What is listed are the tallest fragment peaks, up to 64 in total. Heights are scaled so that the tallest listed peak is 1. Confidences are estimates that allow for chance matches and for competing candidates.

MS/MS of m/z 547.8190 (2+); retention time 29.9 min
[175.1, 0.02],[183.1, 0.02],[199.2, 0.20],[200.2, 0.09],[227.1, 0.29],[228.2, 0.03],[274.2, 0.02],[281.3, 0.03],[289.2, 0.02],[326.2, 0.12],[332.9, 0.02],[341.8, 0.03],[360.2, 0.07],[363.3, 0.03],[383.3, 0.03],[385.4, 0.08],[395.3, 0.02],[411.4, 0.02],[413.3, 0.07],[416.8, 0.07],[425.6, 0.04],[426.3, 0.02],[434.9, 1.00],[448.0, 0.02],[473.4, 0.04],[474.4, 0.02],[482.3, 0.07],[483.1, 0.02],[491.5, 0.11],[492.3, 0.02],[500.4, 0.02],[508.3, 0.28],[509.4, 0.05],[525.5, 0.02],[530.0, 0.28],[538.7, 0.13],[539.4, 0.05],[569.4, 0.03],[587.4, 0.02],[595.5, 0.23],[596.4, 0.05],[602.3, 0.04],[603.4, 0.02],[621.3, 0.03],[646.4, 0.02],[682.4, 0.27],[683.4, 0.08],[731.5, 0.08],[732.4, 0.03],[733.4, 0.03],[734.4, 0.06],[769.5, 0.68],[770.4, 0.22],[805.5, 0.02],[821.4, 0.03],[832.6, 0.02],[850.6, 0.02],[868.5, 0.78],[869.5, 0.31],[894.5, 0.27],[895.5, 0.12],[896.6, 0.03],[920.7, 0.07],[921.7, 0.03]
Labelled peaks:
y2 +VR 274.2
y3 +H 411.4
y4 +P 508.3
y5 +S 595.5
y6 +S 682.4
y6²⁺ 341.8
y7 +S 769.5
y8 +V 868.5
y8²⁺ 434.9
y9²⁺ +I 491.5
b2 +LI 227.1
b3 +V 326.2
b4 +S 413.3
b5 +S 500.4
b6 +S 587.4
b8 +PH 821.4
b9 +V 920.7
b4-H2O 395.3
b6-H2O 569.4
a2 199.2
y7²⁺ or a4 385.4
precursor-H2O²⁺ 538.7
y4 isotope 509.4
y5 isotope 596.4
y6 isotope 683.4
y7 isotope 770.4
y8 isotope 869.5
b9 isotope 921.7
Best match: LIVSSSPHVR, secure, 99%
Mods: none
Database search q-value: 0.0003
Precursor neutral mass: 1093.623 Da

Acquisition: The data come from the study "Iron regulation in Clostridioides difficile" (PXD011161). Sampled organism(s): Clostridioides difficile 050-P50-2011. Experimental condition: material: cells (cytoplasmic proteome); genotype: wild type; treatment: high iron; dose: 15 µM iron; time: exponential growth phase; medium: Clostridium difficile minimal medium (CDMM). The protein sample was treated with trypsin for digestion. MS/MS on LTQ Orbitrap Elite, fragmentation by CID. The fragment scans are low resolution (about ±0.5 m/z).